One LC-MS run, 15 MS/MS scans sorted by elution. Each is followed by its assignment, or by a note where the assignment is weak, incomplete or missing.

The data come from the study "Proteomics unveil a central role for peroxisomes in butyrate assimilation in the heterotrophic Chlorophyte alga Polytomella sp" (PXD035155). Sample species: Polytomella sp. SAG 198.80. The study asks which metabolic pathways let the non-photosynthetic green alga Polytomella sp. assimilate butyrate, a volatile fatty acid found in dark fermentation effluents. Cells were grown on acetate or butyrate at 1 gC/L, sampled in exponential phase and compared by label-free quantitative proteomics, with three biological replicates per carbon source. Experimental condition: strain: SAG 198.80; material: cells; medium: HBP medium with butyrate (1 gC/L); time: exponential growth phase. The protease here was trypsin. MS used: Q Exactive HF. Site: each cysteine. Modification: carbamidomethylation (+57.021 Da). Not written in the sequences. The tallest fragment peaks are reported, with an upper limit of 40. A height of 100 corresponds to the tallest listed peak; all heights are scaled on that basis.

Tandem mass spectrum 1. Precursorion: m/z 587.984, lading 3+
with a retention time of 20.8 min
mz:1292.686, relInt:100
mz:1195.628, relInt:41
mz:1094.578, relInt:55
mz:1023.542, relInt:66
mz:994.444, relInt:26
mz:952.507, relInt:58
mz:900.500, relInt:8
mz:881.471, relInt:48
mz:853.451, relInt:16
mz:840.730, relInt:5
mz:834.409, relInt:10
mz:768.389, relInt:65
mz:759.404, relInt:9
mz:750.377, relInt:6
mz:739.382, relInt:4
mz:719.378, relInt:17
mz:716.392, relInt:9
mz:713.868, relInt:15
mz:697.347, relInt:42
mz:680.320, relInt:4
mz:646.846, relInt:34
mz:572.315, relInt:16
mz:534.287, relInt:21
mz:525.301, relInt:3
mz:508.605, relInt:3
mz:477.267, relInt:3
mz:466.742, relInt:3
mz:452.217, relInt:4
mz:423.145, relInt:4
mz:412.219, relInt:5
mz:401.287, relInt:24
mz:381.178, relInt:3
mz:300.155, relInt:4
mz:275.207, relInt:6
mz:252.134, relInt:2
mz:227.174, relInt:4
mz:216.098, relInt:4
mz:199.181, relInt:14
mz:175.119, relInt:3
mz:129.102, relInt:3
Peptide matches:
- IINEPTAAAIAYGSDKK - likely, 75%
What each peak is: 129.102 [y1-H2O] | 199.181 [a2] | 227.174 [b2] | 275.207 [y2] | 412.219 [int PTAAA] | 477.267 [y4] | 525.301 [int PTAAAI] | 534.287 [y5] | 646.846 [y13++] | 680.320 [y6-NH3] | 697.347 [y6] | 750.377 [y7-H2O] | 768.389 [y7] | 881.471 [b9] | 952.507 [y9] | 1023.542 [y10] | 1094.578 [y11] | 1195.628 [y12] | 1292.686 [y13]

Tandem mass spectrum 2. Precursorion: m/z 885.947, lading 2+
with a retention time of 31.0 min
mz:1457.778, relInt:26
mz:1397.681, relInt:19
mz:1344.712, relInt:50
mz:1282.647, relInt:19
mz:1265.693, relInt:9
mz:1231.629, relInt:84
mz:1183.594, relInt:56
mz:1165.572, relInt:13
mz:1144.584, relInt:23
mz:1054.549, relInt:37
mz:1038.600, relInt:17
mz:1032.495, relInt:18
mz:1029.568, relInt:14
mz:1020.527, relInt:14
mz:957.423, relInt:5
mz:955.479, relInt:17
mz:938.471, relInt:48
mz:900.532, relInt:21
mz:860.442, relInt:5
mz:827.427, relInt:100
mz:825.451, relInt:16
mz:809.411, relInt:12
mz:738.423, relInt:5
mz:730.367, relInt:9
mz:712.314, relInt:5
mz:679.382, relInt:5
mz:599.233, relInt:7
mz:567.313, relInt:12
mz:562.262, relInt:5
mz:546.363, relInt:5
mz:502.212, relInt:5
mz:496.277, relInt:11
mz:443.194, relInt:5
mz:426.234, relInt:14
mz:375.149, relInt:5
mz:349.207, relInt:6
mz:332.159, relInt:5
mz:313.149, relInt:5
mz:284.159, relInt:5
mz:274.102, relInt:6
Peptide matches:
- LTSADVEVQPYAFTTK with an M+1 precursor - near certain, 99%
Modified residues: none
Share of listed intensity explained: 51%
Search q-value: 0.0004
Protein match: OBG-type G domain-containing protein (PPAR00522_LOCUS17505, A0A7S0YNC4)
What each peak is: 274.102 [int SAD] | 284.159 [b3-H2O] | 332.159 [int PYA] | 349.207 [y3] | 375.149 [int TSAD] | 496.277 [y4] | 567.313 [y5] | 730.367 [y6] | 809.411 [y7-H2O] | 827.427 [y7] | 938.471 [y8-NH3] | 955.479 [y8] | 1054.549 [y9] | 1165.572 [y10-H2O] | 1183.594 [y10] | 1282.647 [y11] | 1397.681 [y12]

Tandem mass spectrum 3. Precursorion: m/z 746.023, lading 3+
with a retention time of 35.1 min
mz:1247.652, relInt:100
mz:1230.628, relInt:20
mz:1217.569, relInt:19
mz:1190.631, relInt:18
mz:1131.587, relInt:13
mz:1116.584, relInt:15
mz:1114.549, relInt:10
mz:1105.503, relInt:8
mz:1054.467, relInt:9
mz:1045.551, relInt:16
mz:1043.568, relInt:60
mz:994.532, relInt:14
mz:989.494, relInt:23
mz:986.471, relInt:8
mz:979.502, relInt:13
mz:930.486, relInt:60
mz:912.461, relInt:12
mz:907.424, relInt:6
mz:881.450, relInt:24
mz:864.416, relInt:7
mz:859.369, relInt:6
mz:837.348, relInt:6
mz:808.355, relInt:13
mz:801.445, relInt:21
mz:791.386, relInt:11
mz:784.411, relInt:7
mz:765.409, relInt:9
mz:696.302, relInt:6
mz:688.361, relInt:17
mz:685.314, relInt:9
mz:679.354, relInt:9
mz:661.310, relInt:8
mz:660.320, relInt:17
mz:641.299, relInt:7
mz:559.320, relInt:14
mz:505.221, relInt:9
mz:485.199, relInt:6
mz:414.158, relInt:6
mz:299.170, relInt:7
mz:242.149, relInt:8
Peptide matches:
- VVISAPSNDAPMFVM[Oxidation]GVN[Deamidated]NEK - toss-up, 40%
- VVISAPSNDAPMFVM[Oxidation]GVNN[Deamidated]EK - long shot, 35%
The doubt is over which residue is modified.
What each peak is (first sequence): 505.221 [y4] | 661.310 [y6] | 808.355 [y7] | 907.424 [y8] | 1054.467 [y9]

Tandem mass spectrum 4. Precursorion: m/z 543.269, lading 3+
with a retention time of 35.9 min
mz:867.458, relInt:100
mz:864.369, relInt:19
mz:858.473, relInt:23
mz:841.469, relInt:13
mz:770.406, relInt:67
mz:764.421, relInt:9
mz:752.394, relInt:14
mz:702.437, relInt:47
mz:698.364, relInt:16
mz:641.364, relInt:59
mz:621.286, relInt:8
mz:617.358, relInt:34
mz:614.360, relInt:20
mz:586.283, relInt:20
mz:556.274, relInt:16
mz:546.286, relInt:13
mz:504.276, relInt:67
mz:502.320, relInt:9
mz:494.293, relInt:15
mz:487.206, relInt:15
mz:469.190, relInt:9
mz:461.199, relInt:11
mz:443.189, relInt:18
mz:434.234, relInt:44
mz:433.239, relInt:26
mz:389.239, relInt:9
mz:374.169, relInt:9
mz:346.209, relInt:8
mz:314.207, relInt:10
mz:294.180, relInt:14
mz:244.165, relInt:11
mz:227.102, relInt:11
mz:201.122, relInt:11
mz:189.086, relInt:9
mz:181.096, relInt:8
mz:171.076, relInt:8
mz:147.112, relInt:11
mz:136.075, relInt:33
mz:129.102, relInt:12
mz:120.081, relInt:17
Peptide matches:
- NN[Deamidated]KEVYDFLASAGAK - toss-up, 50%
- N[Deamidated]NKEVYDFLASAGAK - toss-up, 50%
The doubt is over which residue is modified.
Protein match: Aconitase/3-isopropylmalate dehydratase large subunit alpha/beta/alpha domain-containing protein (PPAR00522_LOCUS18566, A0A7S0YM73)
What each peak is (first sequence): 120.081 [imm. F] | 129.102 [y1-H2O] | 136.075 [imm. Y] | 147.112 [y1] | 171.076 [b3-NH3++] | 201.122 [y2-NH3] | 346.209 [y4] | 433.239 [y5] | 487.206 [b4] | 504.276 [y6] | 586.283 [b5] | 617.358 [y7] | 764.421 [y8] | 864.369 [b7]

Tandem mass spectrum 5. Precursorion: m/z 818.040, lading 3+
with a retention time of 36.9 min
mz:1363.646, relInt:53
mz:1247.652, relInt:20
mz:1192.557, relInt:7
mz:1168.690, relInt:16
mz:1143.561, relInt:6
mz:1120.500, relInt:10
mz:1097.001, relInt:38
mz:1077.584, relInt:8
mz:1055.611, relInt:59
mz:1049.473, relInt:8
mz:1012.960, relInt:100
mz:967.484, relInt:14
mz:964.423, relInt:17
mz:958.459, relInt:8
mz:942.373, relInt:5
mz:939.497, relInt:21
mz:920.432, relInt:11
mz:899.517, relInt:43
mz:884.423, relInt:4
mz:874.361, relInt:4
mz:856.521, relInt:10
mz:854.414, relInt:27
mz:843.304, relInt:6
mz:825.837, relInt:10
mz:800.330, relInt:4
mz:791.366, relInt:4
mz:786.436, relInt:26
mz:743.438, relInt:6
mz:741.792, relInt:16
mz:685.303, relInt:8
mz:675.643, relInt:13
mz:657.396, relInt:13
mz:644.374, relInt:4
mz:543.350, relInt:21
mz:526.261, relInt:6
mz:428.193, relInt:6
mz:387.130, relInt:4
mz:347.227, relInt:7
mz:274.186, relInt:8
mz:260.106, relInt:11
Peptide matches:
- VCPAPCEGACCLGVIENPVSIK, carrying a sodium ion in place of a proton (+21.982 Da) at an undetermined site - very likely, 90%
What each peak is: 260.106 [b2] | 347.227 [y3] | 428.193 [b4] | 543.350 [y5] | 657.396 [y6] | 786.436 [y7] | 884.423 [y16++] | 899.517 [y8] | 964.423 [y17++] | 1012.960 [y18++] | 1055.611 [y10] | 1097.001 [y20++] | 1168.690 [y11]

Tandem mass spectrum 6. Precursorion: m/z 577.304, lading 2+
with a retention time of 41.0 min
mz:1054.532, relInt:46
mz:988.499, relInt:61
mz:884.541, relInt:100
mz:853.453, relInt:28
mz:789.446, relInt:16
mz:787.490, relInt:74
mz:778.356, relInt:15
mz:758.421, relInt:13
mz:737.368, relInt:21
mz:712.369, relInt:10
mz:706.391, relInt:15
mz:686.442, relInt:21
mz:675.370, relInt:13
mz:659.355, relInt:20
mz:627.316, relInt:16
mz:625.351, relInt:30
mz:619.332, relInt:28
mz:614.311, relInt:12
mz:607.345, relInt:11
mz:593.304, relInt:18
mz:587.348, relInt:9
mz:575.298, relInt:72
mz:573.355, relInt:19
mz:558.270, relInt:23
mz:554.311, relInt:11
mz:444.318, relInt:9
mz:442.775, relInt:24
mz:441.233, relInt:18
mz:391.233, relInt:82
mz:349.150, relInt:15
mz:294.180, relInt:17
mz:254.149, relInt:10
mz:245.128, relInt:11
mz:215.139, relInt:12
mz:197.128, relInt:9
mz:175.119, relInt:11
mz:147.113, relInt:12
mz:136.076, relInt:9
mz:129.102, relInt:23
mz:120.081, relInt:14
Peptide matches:
- VSNFLW[Oxidation]PFK - likely, 75%
What each peak is: 120.081 [imm. F] | 129.102 [y1-H2O] | 147.113 [y1] | 294.180 [y2] | 349.150 [int SNF] | 391.233 [y3] | 575.298 [y4-H2O] | 593.304 [y4] | 706.391 [y5] | 853.453 [y6] | 1054.532 [y8]

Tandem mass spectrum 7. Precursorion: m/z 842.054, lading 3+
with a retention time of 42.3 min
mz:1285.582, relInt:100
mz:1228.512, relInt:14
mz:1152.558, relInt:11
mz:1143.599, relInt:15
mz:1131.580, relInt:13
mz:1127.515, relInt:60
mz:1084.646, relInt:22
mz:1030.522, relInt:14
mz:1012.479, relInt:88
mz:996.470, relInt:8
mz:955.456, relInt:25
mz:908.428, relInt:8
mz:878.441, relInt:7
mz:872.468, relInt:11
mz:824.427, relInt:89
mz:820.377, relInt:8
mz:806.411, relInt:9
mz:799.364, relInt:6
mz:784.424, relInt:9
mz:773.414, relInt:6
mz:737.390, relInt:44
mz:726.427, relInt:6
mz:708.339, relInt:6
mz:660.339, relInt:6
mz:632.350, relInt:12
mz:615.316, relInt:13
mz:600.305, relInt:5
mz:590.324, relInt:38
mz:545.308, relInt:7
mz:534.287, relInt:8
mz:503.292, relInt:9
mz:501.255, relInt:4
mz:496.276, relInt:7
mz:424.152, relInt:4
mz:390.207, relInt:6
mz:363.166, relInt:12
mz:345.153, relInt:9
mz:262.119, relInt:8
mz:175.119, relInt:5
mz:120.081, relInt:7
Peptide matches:
- FNTIGVSDGISM[Oxidation]GTDGMSFSLQSR with an M+1 precursor - near certain, 99%
Modified residues: oxidation on M12
Share of listed intensity explained: 71%
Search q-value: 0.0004
Protein match: dihydroxy-acid dehydratase (PPAR00522_LOCUS10829, A0A7S0YG48)
What each peak is: 120.081 [imm. F] | 175.119 [y1] | 262.119 [b2] | 345.153 [b3-H2O] | 363.166 [b3] | 390.207 [y3] | 503.292 [y4] | 590.324 [y5] | 615.316 [b6-NH3] | 737.390 [y6] | 806.411 [y7-H2O] | 824.427 [y7] | 955.456 [y8] | 1012.479 [y9] | 1127.515 [y10] | 1285.582 [y12]

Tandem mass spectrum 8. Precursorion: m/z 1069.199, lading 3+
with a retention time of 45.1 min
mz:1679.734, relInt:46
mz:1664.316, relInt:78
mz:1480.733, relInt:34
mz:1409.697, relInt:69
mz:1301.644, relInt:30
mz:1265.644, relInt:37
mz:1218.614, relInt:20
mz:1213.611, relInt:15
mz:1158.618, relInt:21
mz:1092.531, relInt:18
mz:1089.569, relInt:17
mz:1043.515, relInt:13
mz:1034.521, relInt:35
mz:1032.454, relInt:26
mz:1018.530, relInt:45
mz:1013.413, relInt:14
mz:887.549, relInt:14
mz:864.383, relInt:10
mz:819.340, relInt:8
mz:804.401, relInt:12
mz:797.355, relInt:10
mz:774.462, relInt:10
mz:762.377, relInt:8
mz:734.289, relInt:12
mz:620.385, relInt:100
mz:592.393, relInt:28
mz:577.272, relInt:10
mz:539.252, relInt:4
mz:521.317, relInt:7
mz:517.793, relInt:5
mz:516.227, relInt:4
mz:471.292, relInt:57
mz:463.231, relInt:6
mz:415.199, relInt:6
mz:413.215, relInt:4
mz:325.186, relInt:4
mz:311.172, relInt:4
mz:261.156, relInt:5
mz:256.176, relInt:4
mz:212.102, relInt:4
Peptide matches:
- RVPPAVPGIM[Oxidation]FLSGGQSEMEATLNLNSMNK with an M+1 precursor - likely, 80%
- RVPPAVPGIMFLSGGQSEM[Oxidation]EATLNLNSMNK with an M+1 precursor - long shot, 10%
The doubt is over which residue is modified.
Protein match: Fructose-bisphosphate aldolase (PPAR00522_LOCUS4779, A0A7S0USX9)
What each peak is (first sequence): 256.176 [b2] | 261.156 [y2] | 325.186 [int AVPG] | 415.199 [int PGIM[Oxidation]] | 517.793 [b10++] | 521.317 [b5] | 592.393 [a6] | 620.385 [b6] | 774.462 [b8] | 887.549 [b9] | 1034.521 [y9]

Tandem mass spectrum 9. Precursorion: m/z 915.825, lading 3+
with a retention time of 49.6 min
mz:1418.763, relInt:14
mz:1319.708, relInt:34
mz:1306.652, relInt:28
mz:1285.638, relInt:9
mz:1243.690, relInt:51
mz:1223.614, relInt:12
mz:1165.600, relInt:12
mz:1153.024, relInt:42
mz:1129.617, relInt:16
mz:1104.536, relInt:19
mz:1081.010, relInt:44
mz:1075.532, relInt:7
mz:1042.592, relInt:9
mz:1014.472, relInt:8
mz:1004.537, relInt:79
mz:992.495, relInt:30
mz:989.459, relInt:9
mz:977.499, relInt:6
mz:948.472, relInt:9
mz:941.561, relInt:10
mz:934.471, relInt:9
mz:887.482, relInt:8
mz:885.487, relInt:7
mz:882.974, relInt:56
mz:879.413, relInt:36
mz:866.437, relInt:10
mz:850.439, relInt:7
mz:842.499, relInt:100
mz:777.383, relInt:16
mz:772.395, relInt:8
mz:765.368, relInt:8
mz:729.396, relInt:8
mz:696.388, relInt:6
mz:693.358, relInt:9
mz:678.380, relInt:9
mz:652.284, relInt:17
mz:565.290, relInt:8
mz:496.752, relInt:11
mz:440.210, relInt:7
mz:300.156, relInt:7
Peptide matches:
- HCP[Oxidation]GAILNIISNPVNSTVPIAAETLK - long shot, 35%
What each peak is: 440.210 [b8++] | 496.752 [b9++] | 652.284 [b6] | 693.358 [b13-H2O++] | 765.368 [b7] | 842.499 [y8] | 879.413 [b8] | 941.561 [y9] | 992.495 [b9] | 1243.690 [y12] | 1306.652 [b12]

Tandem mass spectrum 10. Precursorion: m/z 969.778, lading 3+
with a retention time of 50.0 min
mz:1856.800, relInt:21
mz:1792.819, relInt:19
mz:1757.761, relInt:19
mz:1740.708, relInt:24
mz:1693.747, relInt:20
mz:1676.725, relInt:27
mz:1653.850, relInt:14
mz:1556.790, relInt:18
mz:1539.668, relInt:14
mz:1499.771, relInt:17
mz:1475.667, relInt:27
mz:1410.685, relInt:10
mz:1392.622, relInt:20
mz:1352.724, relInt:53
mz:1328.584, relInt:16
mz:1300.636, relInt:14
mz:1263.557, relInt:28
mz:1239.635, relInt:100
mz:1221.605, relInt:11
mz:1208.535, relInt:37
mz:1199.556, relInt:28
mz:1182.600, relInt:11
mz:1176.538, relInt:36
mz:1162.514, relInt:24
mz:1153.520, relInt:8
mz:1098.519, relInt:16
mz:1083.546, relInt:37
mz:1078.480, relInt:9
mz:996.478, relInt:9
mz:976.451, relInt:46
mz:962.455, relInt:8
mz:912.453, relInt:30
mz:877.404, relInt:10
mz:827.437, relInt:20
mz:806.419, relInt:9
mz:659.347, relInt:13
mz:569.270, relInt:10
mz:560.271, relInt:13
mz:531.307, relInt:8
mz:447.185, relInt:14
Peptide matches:
- GLSYAPYADLVW[Dioxidation]FETGEPNM[Oxidation]DEARK - toss-up, 40%
What each peak is: 447.185 [int PYAD] | 560.271 [int PYADL] | 912.453 [y8-CH4SO] | 976.451 [y8] | 1078.480 [y18++] | 1098.519 [y10-CH4SO] | 1162.514 [y10] | 1176.538 [y20-CH4SO++] | 1199.556 [y11-CH4SO] | 1208.535 [y20++] | 1263.557 [y11] | 1475.667 [y13-CH4SO] | 1539.668 [y13] | 1693.747 [y14-CH4SO] | 1740.708 [y14-NH3] | 1757.761 [y14] | 1792.819 [y15-CH4SO] | 1856.800 [y15]

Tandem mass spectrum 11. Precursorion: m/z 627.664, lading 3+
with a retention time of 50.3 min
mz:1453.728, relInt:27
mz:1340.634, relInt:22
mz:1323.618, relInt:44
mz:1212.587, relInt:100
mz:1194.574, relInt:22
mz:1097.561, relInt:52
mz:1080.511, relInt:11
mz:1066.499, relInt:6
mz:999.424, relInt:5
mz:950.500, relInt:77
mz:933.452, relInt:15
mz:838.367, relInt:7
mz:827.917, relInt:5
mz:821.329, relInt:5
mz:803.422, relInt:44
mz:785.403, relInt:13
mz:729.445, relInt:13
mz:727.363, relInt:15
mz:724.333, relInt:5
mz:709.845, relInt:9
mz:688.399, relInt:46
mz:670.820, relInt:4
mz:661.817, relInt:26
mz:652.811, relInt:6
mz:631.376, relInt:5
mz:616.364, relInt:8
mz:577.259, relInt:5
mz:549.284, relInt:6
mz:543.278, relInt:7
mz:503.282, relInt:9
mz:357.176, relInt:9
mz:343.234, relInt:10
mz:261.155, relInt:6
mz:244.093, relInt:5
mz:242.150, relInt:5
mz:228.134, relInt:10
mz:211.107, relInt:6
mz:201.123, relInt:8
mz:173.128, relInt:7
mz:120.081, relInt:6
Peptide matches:
- VQSLLQDFFN[Deamidated]GKELNK - near certain, 99%
Modified residues: deamidation on N10
Share of listed intensity explained: 81%
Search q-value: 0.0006
What each peak is: 120.081 [imm. F] | 173.128 [int SL-CO] | 201.123 [int SL] | 211.107 [b2-NH3] | 228.134 [b2] | 242.150 [int LQ] | 244.093 [int QD] | 261.155 [y2] | 357.176 [int LQD] | 503.282 [y4] | 549.284 [y9++] | 631.376 [y5] | 661.817 [y11-H2O++] | 670.820 [y11++] | 688.399 [y6] | 727.363 [y12++] | 803.422 [y7] | 950.500 [y8] | 1097.561 [y9] | 1194.574 [y10-H2O] | 1212.587 [y10] | 1323.618 [y11-NH3] | 1340.634 [y11] | 1453.728 [y12]

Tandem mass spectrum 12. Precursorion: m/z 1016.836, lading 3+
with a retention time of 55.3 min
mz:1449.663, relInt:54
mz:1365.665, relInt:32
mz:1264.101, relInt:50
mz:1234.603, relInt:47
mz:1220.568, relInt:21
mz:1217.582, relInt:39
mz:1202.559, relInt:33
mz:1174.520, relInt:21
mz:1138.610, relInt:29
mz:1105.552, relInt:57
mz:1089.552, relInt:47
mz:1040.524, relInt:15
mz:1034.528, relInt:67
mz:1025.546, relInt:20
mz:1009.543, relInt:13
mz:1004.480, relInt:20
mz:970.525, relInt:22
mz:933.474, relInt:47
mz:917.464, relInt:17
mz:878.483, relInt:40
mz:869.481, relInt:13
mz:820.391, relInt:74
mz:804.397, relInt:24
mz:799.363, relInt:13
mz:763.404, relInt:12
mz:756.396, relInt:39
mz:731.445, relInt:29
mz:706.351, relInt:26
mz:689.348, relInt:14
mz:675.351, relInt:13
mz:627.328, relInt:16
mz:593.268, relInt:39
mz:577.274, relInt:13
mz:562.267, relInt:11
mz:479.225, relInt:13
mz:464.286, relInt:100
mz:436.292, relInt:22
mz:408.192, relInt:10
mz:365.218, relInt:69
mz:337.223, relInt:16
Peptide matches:
- VPPAVPGIM[Oxidation]FLSGGQSEMEATLNLNSMNK - very likely, 95%
Modified residues: oxidation on M9
Share of listed intensity explained: 61%
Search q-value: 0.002
Protein match: Fructose-bisphosphate aldolase (PPAR00522_LOCUS4779, A0A7S0USX9)
What each peak is: 337.223 [a4] | 365.218 [b4] | 408.192 [int IM[Oxidation]F] | 436.292 [a5] | 464.286 [b5] | 479.225 [y4] | 562.267 [int PGIM[Oxidation]F] | 593.268 [y5] | 675.351 [int PGIM[Oxidation]FL] | 706.351 [y6] | 731.445 [b8] | 820.391 [y7] | 878.483 [b9] | 933.474 [y8] | 1025.546 [b10] | 1034.528 [y9] | 1105.552 [y10] | 1217.582 [y11-NH3] | 1234.603 [y11] | 1365.665 [y12]

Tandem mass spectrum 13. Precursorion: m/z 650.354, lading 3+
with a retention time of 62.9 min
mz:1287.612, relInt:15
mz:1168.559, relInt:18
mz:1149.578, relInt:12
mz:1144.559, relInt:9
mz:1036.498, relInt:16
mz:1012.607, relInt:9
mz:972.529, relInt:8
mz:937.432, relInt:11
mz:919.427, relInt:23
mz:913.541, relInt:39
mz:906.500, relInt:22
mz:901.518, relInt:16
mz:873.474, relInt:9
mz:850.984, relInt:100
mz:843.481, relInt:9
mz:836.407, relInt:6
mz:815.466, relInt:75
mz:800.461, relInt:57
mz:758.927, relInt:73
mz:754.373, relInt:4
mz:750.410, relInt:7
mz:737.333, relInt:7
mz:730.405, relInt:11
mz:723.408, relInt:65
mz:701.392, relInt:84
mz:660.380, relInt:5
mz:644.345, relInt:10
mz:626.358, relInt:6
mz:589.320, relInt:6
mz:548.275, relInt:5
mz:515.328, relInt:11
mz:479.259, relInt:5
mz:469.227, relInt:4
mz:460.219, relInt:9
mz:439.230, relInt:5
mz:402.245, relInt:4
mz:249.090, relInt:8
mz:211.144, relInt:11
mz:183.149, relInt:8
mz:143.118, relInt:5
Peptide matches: not identified

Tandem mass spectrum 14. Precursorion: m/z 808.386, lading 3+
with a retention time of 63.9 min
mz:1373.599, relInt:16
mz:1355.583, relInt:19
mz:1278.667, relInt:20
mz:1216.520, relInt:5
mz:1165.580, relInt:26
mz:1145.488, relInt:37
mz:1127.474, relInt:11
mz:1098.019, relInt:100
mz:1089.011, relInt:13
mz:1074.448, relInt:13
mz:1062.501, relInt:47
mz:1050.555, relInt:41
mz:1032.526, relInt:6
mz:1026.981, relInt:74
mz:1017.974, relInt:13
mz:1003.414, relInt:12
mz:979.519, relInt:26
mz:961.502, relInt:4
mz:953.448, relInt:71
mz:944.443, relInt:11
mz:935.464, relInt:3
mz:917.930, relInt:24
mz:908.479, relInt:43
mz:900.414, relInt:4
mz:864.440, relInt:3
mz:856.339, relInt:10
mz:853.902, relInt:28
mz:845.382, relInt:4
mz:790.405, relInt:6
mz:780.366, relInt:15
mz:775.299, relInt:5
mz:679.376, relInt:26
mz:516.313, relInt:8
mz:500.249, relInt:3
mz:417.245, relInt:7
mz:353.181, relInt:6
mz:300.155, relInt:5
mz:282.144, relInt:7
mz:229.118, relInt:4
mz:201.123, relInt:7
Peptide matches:
- EVAAFAQFGSDLDAATQYVLER, carrying a sodium ion in place of a proton (+21.982 Da) at an undetermined site - very likely, 90%
Protein match: ATP synthase subunit alpha (PPAR00522_LOCUS16928, A0A7S0V9Y1)
What each peak is: 201.123 [a2] | 229.118 [b2] | 282.144 [b3-H2O] | 300.155 [b3] | 353.181 [b4-H2O] | 417.245 [y3] | 500.249 [b5-H2O] | 516.313 [y4] | 679.376 [y5] | 780.366 [y14++] | 790.405 [y6-NH3] | 845.382 [y15-NH3++] | 853.902 [y15++] | 908.479 [y7] | 917.930 [y16++] | 944.443 [y17-H2O++] | 953.448 [y17++] | 961.502 [y8-H2O] | 979.519 [y8] | 1017.974 [y18-H2O++] | 1026.981 [y18++] | 1050.555 [y9] | 1062.501 [y19++] | 1089.011 [y20-H2O++] | 1098.019 [y20++] | 1127.474 [b11-H2O] | 1145.488 [b11] | 1165.580 [y10] | 1278.667 [y11] | 1355.583 [b13-H2O] | 1373.599 [b13]

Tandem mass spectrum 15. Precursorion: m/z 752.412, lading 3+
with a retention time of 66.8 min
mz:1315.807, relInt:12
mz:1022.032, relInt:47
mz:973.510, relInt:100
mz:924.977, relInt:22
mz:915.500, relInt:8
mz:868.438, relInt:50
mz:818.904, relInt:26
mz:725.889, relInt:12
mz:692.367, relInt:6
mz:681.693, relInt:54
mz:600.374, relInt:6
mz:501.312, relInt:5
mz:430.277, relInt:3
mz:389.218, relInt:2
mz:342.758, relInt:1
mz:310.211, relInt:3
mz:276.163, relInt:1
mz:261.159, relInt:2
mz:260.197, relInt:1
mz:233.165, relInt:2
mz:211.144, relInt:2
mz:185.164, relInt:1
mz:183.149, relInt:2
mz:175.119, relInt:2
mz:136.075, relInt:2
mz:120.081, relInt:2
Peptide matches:
- LVPPLVITNEEIDEAVAAIAR plus a sodium ion in place of a proton (+21.982 Da), site not determined - very likely, 90%
Protein match: Acetylornithine aminotransferase (A6XGV6)
What each peak is: 175.119 [y1] | 183.149 [int PL-CO] | 185.164 [a2] | 211.144 [int PL] | 310.211 [b3] | 430.277 [y4] | 501.312 [y5] | 600.374 [y6] | 681.693 [y19+++] | 818.904 [y15++] | 868.438 [y16++] | 915.500 [y9] | 924.977 [y17++] | 973.510 [y18++] | 1022.032 [y19++]